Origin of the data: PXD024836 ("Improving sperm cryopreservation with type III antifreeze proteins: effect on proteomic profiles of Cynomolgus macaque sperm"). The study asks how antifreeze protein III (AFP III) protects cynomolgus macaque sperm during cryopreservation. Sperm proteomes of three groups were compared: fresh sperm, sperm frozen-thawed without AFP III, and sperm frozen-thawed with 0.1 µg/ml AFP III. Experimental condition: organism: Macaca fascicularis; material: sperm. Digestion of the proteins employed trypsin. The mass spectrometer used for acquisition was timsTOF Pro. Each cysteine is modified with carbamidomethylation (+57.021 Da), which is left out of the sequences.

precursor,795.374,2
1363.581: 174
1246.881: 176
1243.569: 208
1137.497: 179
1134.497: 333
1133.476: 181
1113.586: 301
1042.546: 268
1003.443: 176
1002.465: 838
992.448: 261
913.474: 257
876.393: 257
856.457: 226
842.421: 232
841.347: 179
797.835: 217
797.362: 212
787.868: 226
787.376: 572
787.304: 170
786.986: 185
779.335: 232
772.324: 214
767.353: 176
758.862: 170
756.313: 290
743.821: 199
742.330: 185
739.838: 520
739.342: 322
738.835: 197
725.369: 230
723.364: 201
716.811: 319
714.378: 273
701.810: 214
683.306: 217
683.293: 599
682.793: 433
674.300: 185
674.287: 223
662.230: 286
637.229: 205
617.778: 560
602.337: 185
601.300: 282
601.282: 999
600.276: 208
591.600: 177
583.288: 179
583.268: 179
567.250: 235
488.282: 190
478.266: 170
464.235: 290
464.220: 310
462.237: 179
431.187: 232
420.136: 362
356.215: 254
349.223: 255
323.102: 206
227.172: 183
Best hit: LLETMCQLHN(+0.98)TTK
Probability correct: 95%
Molecular formula: C66H112N18O23S2
Backbone bonds with an ion: 9 of 12
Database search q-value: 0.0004
Precursor neutral mass: 1588.733 Da
Residues the ladder does not order: N10-K13
Peaks accounted for: 227.172 b2; 356.215 b3; 420.136 internal-MCQ; 464.235 y4; 567.250 y9++; 583.288 y5-H2O; 601.300 y5; 617.778 y10++; 714.378 y6; 738.835 y12++; 739.342 y12++ M+1; 739.838 y12++ M+2; 842.421 y7; 876.393 b7; 1002.465 y8; 1363.581 y11